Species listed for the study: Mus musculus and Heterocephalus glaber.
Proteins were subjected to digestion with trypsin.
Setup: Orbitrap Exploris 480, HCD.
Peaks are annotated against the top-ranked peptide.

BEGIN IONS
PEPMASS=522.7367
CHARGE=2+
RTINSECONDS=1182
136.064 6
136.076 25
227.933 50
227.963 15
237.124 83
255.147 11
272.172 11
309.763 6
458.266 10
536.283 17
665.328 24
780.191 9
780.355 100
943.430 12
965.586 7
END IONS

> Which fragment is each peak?
immonium Y (136.076); a2 (237.124); y2-NH3 (255.147); y2 (272.172); y4 (536.283); y5 (665.328); y6 (780.355)

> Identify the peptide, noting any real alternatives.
{"TYDETYPR": "99%"}

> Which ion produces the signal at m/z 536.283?
m/z 536.283 represents y4, namely the last 4 residues (TYPR), charge 1+.